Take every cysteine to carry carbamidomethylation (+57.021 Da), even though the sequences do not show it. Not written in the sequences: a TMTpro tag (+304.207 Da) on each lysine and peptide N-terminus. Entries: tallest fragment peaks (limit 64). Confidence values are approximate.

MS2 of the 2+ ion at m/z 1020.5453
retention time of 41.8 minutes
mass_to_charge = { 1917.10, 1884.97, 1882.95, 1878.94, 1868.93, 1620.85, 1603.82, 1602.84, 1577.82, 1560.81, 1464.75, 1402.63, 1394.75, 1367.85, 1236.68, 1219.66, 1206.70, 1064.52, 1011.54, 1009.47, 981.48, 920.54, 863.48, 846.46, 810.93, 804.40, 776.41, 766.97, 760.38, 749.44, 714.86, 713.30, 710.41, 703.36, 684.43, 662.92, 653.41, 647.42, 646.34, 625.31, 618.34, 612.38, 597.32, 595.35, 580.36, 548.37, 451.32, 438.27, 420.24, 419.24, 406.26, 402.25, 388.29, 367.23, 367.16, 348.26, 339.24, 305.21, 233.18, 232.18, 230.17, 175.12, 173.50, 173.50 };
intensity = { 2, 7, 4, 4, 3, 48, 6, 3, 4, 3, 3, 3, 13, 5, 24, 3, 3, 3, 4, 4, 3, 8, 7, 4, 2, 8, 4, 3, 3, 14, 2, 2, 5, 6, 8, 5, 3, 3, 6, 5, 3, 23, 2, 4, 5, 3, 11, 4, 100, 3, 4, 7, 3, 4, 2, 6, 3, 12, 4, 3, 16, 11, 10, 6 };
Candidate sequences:
1. DPEGTPYINHPIGVAR (99%)
Modifications: only the fixed ones | Molecular formula: C85[13C]7H143N23[15N]2O27 | Mass error: -0.0 ppm | Intensity explained: 66% | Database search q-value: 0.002 | Order not shown by the fragments: P2-E3, P6-Y7, P11-I12, G13-A15
Marked peaks:
* 420.24 = b1+
* 1620.85 = y15+
* 1236.68 = y11+
* 612.38 = y6+
* 749.44 = y7+
* 1394.75 = y13+
* 305.21 = intact tag
* 175.12 = y1+
* 804.40 = b5+
* 402.25 = y4+
* 863.48 = y8+
* 646.34 = b3+
* 703.36 = b4+
* 1603.82 = y15-NH3+
* 625.31 = int PYINH
* 595.35 = y6-NH3+
* 438.27 = int PIGVA
* 367.23 = int PIGV
* 776.41 = a5+
* 846.46 = y8-NH3+
* 1011.54 = parent-H2O++
* 618.34 = a3+
* 1064.52 = b7+
* 1602.84 = y15-H2O+
* 1219.66 = y11-NH3+
* 810.93 = y15++
* 714.86 = b10++

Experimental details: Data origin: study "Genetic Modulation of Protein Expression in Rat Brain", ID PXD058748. Origin (species): Rattus norvegicus. Sample details: material: whole brain. Digest: trypsin. Measured on Orbitrap Fusion (HCD).